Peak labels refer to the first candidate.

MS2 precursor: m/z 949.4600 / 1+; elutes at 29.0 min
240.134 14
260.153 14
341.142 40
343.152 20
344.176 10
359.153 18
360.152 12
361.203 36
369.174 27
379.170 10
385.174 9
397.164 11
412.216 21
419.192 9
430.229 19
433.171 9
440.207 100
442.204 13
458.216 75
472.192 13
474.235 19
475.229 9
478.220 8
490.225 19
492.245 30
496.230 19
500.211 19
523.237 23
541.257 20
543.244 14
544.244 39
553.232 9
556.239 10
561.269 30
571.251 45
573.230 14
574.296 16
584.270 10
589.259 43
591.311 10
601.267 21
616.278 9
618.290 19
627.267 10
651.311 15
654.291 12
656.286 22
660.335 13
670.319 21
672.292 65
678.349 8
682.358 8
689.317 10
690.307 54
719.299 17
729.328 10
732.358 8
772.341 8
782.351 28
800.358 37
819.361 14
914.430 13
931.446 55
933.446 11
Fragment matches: 260.15 (y2 +QL) | 361.20 (y3 +T) | 492.25 (y4 +M) | 591.31 (y5 +V) | 678.35 (y6 +S) | 359.15 (b4) | 458.22 (b5 +V) | 589.26 (b6 +M) | 690.31 (b7 +T) | 474.24 (y4-H2O) | 660.34 (y6-H2O) | 732.36 (y7-NH3) | 341.14 (b4-H2O) | 440.21 (b5-H2O) | 571.25 (b6-H2O) | 672.29 (b7-H2O) | 800.36 (b8-H2O) | 430.23 (a5) | 561.27 (a6) | 931.45 (prec-H2O) | 419.19 (int(SVMT))
Likeliest peptide: AEASVMTQL (firm)
Chemical formula: C39H68N10O15S; Calculated monoisotopic mass: 948.4586 Da; Bonds covered: 5 of 8; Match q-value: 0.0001; Protein's organism: Homo sapiens; Order not shown by the fragments: A1-A3, Q8-L9

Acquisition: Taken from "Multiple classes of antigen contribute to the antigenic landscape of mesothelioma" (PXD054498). Sample species: Homo sapiens. Recorded for this sample: material: pleural effusion cells; clinical group: epithelioid malignant pleural mesothelioma; extract: HLA class I peptides (W6/32 immunoprecipitation). Note that the peptides were measured with no protease digestion. Which instrument? Bruker Daltonics timsTOF series.